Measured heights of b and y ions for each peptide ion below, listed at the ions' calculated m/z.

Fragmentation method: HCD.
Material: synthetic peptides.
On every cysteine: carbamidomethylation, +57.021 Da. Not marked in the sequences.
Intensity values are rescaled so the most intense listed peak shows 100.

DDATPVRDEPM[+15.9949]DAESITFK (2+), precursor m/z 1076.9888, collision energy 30
147.113 26 y_1
294.181 51 y_2
302.098 9 b_3
395.229 100 y_3
403.146 27 b_4
508.313 14 y_4
595.345 37 y_5
715.299 12 b_13++
724.388 10 y_6
779.820 10 b_14++
795.425 59 y_7
870.395 26 b_8
875.919 9 y_15++
961.962 91 y_17++
999.438 58 b_9
1019.475 43 y_18++
1154.540 12 y_10
1358.553 39 b_12
1558.633 10 b_14

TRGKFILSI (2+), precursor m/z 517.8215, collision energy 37
132.102 40 y_1
219.134 96 y_2
258.156 12 b_2
295.674 20 b_5++
315.178 4 b_3
352.216 30 b_6++
408.758 8 b_7++
443.272 38 b_4
452.274 8 b_8++
590.341 65 b_5
703.425 100 b_6
816.509 36 b_7
903.541 8 b_8

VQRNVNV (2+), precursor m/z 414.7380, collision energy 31
118.086 19 y_1
228.134 11 b_2
232.129 17 y_2
384.235 19 b_3
498.278 100 b_4
597.347 61 b_5
601.342 31 y_5
711.390 63 b_6
729.400 57 y_6

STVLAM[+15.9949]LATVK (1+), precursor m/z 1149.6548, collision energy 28
246.181 15 y_2
288.155 30 b_3
347.229 53 y_3
401.239 42 b_4
418.266 92 y_4
472.277 76 b_5
531.350 95 y_5
619.312 96 b_6
678.385 68 y_6
732.396 100 b_7
749.423 49 y_7
803.433 65 b_8
862.507 28 y_8
904.481 41 b_9

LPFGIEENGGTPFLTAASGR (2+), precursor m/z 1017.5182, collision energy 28
211.144 18 b_2
319.172 18 y_3
358.213 18 b_3
390.210 18 y_4
415.234 36 b_4
461.247 18 y_5
528.318 27 b_5
562.294 27 y_6
657.361 18 b_6
675.378 18 y_7
786.403 18 b_7
900.446 18 b_8
919.500 100 y_9
960.976 64 y_19++
1020.547 9 y_10
1077.569 18 y_11
1115.537 18 b_11
1134.590 36 y_12
1248.633 36 y_13
1377.676 36 y_14
1506.718 36 y_15

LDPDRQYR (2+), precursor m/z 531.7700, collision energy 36
175.119 5 y_1
229.118 1 b_2
311.675 17 y_4++
369.188 2 y_5++
417.714 100 y_6++
466.241 3 y_3

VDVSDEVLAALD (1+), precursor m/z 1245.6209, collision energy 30
215.103 8 b_2
247.129 6 y_2
314.171 10 b_3
401.203 9 b_4
516.230 11 b_5
645.273 100 b_6
744.341 41 b_7
857.425 16 b_8
928.462 23 b_9
999.499 5 b_10

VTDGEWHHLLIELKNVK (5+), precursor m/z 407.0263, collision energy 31
147.113 55 y_1
201.123 18 b_2
244.663 2 y_4++
246.181 19 y_2
301.205 43 y_5++
360.224 78 y_3
365.727 3 y_6++
373.172 2 b_4
402.924 5 y_10+++
422.269 27 y_7++
448.610 13 y_11+++
478.811 14 y_8++
481.709 2 b_8++
488.319 68 y_4
510.637 18 y_12+++
535.353 10 y_9++
553.651 2 y_13+++
572.658 21 y_14+++
601.403 71 y_5
603.882 37 y_10++
611.000 13 y_15+++
672.411 23 y_11++
730.446 100 y_6
765.451 15 y_12++
843.530 64 y_7
956.614 27 y_8
1069.698 12 y_9
1206.757 8 y_10